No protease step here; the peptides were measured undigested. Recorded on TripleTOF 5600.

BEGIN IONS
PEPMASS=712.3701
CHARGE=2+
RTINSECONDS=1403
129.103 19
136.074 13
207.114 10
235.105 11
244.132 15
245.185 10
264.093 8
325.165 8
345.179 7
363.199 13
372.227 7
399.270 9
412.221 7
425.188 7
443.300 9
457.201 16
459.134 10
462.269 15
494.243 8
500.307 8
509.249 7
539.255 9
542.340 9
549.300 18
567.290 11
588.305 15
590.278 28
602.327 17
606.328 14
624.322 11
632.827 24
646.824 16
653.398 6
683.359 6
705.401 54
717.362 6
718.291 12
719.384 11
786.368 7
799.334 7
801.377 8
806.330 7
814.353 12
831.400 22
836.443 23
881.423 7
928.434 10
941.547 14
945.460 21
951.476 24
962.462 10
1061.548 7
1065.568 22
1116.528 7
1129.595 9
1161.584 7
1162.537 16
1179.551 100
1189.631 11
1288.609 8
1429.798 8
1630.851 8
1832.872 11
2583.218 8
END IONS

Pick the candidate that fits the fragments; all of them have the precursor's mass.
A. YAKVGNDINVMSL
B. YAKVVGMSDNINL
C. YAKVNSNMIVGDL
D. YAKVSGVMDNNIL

Choice D (YAKVSGVMDNNIL). b and y ions with a match: 7 for A, 10 for B, 7 for C and 16 for D.

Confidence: 99%
What each peak is: 1179.551 = b11, 705.401 = b7, 590.278 = b11 2+, 951.476 = b9, 836.443 = b8, 945.460 = y9-NH3, 549.300 = b5, 1162.537 = b11-NH3, 457.201 = int(DNNI), 646.824 = b12 2+, 588.305 = y5, 244.132 = int(VSG), 462.269 = b4, 606.328 = b6, 136.074 = immonium Y, 363.199 = b3, 1189.631 = y11, 235.105 = b2, 962.462 = y9, 245.185 = y2, 207.114 = a2, 801.377 = y7-NH3, 345.179 = b3-H2O, 372.227 = int(KVSG), 1061.548 = y10